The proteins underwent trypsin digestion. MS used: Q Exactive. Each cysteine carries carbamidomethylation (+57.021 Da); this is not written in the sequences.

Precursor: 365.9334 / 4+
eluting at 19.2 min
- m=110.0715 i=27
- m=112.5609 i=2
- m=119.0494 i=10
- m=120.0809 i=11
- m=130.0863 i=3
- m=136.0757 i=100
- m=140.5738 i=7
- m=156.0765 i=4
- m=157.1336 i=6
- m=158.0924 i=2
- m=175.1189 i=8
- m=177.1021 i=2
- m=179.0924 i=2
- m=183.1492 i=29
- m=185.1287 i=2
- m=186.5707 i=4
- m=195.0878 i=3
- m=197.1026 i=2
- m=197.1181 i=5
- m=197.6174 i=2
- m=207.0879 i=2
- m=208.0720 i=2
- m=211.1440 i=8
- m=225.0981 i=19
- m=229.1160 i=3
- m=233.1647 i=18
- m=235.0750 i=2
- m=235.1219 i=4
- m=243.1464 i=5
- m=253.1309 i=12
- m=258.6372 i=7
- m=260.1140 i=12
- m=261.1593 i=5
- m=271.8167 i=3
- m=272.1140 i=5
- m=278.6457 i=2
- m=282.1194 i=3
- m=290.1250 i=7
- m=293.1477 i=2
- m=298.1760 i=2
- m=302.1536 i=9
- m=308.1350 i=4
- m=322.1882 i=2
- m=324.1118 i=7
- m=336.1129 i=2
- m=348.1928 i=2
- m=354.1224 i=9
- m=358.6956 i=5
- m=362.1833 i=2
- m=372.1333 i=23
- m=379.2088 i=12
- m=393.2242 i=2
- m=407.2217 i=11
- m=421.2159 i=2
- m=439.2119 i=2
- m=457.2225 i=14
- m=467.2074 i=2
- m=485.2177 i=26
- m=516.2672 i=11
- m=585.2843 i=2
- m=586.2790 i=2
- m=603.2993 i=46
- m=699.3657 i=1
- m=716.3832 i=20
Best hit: HSM[Oxidation]LYPLSHGFR [firm]
Mods: oxidation on M3; Molecular formula: C66H97N19O17S; Theoretical neutral mass: 1459.7031 Da; Mass error: +1.0 ppm; Matched intensity: 76%; Bonds covered: 10 of 11; Stretches of unproven order: H1-S2
Fragment annotation: imm. H (110.07), imm. F (120.08), imm. Y (136.08), y1-NH3+ (158.09), y1+ (175.12), int(PL-CO) (183.15), b3++ (186.57), int(HG) (195.09), a2+ (197.10), b2-H2O+ (207.09), int(PL) (211.14), b2+ (225.10), int(SM[Oxidation]) (235.08), y4++ (258.64), y7+++ (271.82), int(SHG) (282.12), y5-H2O++ (293.15), int(PLS) (298.18), y5++ (302.15), b3-CH4SO+ (308.14), y2+ (322.19), b3-H2O+ (354.12), y6++ (358.70), y3-NH3+ (362.18), b3+ (372.13), y3+ (379.21), y7++ (407.22), b4-CH4SO+ (421.22), a4+ (457.22), b4-H2O+ (467.21), b4+ (485.22), y4+ (516.27), y5-H2O+ (585.28), y5-NH3+ (586.28), y5+ (603.30), y6+ (716.38)